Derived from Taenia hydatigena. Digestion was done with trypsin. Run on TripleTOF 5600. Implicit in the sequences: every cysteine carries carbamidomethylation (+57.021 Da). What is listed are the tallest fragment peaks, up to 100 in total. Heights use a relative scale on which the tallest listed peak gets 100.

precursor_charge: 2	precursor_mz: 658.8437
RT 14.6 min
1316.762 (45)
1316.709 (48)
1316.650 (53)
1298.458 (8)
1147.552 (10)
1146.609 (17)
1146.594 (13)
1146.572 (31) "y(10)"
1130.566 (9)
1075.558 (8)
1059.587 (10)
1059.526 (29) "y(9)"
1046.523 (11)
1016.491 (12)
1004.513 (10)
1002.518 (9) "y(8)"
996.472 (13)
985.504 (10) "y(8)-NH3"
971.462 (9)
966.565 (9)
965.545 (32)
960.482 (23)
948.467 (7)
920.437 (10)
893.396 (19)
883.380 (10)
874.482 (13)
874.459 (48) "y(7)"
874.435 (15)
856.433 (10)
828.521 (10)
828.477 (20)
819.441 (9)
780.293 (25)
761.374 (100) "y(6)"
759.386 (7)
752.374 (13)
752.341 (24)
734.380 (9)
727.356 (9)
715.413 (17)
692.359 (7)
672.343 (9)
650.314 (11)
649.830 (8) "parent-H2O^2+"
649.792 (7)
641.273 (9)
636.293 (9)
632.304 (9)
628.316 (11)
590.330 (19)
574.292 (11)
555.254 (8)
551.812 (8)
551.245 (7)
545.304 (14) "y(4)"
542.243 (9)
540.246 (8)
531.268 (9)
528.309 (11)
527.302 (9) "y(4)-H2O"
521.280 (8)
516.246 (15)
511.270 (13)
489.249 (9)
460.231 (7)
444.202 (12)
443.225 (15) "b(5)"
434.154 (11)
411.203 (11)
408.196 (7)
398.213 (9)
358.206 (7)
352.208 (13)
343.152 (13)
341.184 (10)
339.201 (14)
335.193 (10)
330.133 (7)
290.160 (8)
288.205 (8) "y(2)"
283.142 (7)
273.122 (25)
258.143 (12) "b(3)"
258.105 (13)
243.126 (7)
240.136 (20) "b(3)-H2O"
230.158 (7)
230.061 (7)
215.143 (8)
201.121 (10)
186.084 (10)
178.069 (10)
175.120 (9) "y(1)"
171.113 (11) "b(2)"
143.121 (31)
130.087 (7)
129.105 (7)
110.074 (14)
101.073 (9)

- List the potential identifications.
  GISGQITDEQLR (confidence 0.99)